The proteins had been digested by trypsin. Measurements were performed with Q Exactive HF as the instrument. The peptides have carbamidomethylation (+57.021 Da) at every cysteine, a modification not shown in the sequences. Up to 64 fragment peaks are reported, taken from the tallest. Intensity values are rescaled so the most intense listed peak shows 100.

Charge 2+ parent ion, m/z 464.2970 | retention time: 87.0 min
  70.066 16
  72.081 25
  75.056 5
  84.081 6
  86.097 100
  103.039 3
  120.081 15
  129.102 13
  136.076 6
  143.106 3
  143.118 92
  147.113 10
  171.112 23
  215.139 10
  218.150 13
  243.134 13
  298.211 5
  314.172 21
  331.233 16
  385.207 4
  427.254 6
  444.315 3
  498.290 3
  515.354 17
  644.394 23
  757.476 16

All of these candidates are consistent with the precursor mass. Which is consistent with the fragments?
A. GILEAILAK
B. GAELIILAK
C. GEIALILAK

Option: A; peptide: GILEAILAK.

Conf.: 99%
Fragment ions:
m/z 84.081: K-NH3 immonium
m/z 86.097: L/I immonium
m/z 129.102: y1-H2O
m/z 143.118: a2
m/z 147.113: y1
m/z 171.112: b2
m/z 215.139: int. LE-CO
m/z 218.150: y2
m/z 243.134: int. LE
m/z 298.211: int. AIL
m/z 314.172: int. LEA
m/z 331.233: y3
m/z 427.254: int. ILEA
m/z 444.315: y4
m/z 515.354: y5
m/z 644.394: y6
m/z 757.476: y7